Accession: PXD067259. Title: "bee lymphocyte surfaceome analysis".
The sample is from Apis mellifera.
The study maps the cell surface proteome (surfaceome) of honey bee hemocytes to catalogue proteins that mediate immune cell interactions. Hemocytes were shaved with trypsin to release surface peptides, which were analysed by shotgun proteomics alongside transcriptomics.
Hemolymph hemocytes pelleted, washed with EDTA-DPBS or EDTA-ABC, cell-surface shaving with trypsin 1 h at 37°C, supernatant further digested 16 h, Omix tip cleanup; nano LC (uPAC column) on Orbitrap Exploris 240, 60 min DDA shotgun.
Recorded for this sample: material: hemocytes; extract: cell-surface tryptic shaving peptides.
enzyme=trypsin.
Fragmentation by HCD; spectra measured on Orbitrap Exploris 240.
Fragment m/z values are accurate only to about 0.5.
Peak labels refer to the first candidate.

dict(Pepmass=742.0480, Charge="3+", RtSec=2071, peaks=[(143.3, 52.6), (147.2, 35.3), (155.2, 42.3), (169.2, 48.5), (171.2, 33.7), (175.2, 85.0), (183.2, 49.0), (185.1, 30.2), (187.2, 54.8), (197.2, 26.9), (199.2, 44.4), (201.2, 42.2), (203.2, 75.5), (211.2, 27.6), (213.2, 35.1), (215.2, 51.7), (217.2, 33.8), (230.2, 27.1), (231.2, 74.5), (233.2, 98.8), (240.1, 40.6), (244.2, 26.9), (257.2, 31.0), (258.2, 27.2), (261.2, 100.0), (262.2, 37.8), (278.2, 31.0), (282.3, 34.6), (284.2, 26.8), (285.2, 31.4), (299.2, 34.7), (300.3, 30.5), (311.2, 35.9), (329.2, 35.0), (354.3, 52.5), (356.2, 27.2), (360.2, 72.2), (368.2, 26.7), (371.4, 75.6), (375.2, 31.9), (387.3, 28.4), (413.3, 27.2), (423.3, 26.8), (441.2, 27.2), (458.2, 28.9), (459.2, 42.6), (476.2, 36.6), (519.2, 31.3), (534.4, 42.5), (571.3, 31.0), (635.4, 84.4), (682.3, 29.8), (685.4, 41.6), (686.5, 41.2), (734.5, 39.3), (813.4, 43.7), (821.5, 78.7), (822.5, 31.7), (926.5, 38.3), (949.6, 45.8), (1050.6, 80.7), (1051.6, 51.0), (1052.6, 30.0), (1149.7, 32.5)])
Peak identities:
y1 +R	175.2
y3 +PV	371.4
y4 +Y	534.4
y5 +T	635.4
y6 +V	734.5
y7 +S	821.5
y8 +Q	949.6
y9 +T	1050.6
y10 +V	1149.7
b2 +M(ox)I	261.2
b3 +N	375.2
b4 +T	476.2
b2-17	244.2
b4-18	458.2
b5-18	571.3
a2	233.2
y7 iso1	822.5
y9 iso1	1051.6
Suggested sequence: M(ox)INTLTEQQVTQSVTYPVR [very strong, 99%]
PTMs: oxidation on M1
Monoisotopic mass: 2223.1205 Da
Share of listed intensity explained: 36%
Bond coverage: 12 of 18
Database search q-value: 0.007
Measured neutral mass: 2223.122 Da
Residues whose order the peaks leave open: M1-I2, L5-Q9, P17-V18